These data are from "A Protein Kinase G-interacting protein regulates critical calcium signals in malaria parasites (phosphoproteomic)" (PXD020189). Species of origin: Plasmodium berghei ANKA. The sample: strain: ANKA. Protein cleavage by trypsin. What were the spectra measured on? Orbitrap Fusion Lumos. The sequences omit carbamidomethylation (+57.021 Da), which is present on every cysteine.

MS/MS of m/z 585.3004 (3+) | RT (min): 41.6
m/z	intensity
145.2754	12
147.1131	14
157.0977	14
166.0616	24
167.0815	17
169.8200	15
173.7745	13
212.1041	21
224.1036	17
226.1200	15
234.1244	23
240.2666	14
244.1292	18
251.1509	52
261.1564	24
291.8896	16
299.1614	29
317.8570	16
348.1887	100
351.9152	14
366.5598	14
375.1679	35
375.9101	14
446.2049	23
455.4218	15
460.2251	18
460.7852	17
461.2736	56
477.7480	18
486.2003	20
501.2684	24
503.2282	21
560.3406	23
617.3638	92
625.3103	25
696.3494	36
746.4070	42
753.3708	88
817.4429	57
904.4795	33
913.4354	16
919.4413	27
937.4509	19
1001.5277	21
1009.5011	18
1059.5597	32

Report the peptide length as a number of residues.
Its length is 17 residues.

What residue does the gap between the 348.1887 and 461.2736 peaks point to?
A residue mass of 113.0841, that of leucine or isoleucine (L/I), matches the observed gap of 113.0849.

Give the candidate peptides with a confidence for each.
IHPNYAGPSAEGVISNK - 0.99

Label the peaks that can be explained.
147.1131  y1
261.1564  y2
348.1887  y3
461.2736  y4
560.3406  y5
617.3638  y6
746.4070  y7
817.4429  y8
904.4795  y9
1001.5277  y10
501.2684  y10(2+)
251.1509  b2
625.3103  b5
696.3494  b6
753.3708  b7
937.4509  b9
244.1292  y2-NH3
919.4413  b9-H2O
460.2251  b9-H2O(2+)
157.0977  int GV
212.1041  int PN
226.1200  int AGP
375.1679  int PNY
446.2049  int PNYA
503.2282  int PNYAG

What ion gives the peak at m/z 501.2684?
The ion y10(2+) gives the peak at m/z 501.2684; it corresponds to the last 10 residues (PSAEGVISNK), charge 2+.

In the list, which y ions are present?
y1, y2, y3, y4, y5, y6, y7, y8, y9 and y10.